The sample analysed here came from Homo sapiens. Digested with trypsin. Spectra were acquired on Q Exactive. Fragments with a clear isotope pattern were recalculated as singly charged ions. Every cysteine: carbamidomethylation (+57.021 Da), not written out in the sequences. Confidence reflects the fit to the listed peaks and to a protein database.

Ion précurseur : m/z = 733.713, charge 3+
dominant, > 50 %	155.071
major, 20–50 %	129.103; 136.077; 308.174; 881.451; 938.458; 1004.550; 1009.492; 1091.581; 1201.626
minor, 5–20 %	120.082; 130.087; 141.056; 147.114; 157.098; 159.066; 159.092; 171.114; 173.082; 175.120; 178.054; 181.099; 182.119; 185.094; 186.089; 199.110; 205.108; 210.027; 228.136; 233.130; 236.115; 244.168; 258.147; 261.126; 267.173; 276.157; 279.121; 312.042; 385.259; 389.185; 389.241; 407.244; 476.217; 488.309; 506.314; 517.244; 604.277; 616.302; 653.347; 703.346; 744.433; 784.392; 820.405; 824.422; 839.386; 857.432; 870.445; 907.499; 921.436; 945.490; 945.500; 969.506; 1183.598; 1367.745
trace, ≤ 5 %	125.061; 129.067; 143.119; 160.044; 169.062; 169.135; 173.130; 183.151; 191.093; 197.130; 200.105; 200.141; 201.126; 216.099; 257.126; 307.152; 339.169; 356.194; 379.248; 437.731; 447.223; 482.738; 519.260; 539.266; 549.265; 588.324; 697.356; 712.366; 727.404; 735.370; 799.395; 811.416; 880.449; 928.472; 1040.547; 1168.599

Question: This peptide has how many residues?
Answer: Peptide length = 20 residues.

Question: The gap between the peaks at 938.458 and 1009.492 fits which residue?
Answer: A gap of 71.034 fits alanine (A), residue mass 71.037.

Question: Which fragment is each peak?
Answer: y1-18 129.103; y1-17 130.087; immonium Y 136.077; a2 143.119; y1 147.114; b2 171.114; y2-18 258.147; y2 276.157; b3 308.174; int QQV 356.194; a4 379.248; int PYQ 389.185; y3 389.241; b4 407.244; int SPYQ 476.217; y4 488.309; b5 506.314; int PYQQ 517.244; int YQQV 519.260; b6 653.347; y6-17 727.404; y6 744.433; b8 824.422; y7 907.499; b9-17 921.436; b9 938.458; b10-64 945.500; y8 1004.550; b10 1009.492; y9 1091.581

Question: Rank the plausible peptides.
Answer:
#1 LGHVVM[+15.9949]GNNAVSPYQQVIEK | secure

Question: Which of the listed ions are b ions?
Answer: b2, b3, b4, b5, b6, b8, b9 and b10.

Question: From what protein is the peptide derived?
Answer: Eukaryotic translation initiation factor 3 subunit E (EIF3E, P60228), residues 388 to 407.

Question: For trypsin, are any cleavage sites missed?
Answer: None.